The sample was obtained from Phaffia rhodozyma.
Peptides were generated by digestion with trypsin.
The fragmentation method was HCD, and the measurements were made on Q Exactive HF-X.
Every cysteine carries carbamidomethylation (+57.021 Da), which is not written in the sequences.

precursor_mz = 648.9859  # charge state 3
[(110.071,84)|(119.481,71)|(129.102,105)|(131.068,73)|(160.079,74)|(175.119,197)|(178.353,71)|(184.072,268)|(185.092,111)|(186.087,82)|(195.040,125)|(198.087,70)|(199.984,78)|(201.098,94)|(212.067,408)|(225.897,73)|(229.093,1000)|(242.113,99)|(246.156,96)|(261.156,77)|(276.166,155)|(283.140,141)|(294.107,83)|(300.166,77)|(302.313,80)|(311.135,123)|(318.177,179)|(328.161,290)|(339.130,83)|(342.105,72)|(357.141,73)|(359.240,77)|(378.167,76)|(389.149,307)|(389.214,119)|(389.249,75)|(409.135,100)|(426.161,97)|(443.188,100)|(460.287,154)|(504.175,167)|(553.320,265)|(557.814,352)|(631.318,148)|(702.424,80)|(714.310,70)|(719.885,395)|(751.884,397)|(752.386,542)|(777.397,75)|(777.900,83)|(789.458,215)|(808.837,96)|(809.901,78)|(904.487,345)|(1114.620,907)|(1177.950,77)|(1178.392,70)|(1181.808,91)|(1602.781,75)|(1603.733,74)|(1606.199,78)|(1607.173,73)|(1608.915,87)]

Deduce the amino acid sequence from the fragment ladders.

Since the precursor at m/z 648.9859 has charge 3+, its neutral mass is 1943.936 Da.

y fragments, read from the C-terminus, starting with one water and one proton (19.018):
y1 175.119: +156.101 = R
y2 276.166: +101.047 = T
y3 389.249: +113.083 = L/I
y4 460.287: +71.038 = A
y? 702.424: +242.137 = a gap that fits E + L/I, or K + N (order open)
y? 789.458: +87.034 = S
y? 904.487: +115.029 = D
y? 1114.620: +210.133 = a gap that fits L/I + P (order open)
MH+ minus the last y ion: 830.32 = a stretch of undetermined residues

Start at 1.007 (a proton) and follow the b series from the N-terminus:
b2 229.093: +228.086 = a gap that fits M + P, or N + N (order open)
b3 328.161: +99.068 = V
b4 443.188: +115.027 = D

Joining the ladders at b 443.188 and y 1114.620: 388.14 = a stretch of undetermined residues

The steps fix [228.086]VD[388.14][210.133]DS[242.137]ALTR, where a mass stands for residues that they leave open. L is written for L/I.

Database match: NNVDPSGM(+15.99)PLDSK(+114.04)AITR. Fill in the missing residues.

228.086 = NN (calculated 228.086)
388.14 = PSGM(+15.99) (calculated 388.142)
210.133 = PL (calculated 210.137)
242.137 = K(+114.04) (calculated 242.138)
Whole peptide: calculated 1943.937 Da, measured 1943.936.

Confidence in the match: 99%
Fragment ions: 175.12 (y1) | 185.09 (internal PS) | 201.10 (a2) | 212.07 (b2-NH3) | 229.09 (b2) | 242.11 (internal PSG) | 276.17 (y2) | 300.17 (a3) | 311.14 (b3-NH3) | 328.16 (b3) | 357.14 (internal DPSG) | 389.15 (internal PSGM(+15.99)) | 389.25 (y3) | 426.16 (b4-NH3) | 443.19 (b4) | 460.29 (y4) | 557.81 (y9++) | 702.42 (y5) | 719.89 (y13-CH4SO++) | 751.88 (y13++) | 752.39 (y13++ M+1) | 789.46 (y6) | 904.49 (y7) | 1114.62 (y9)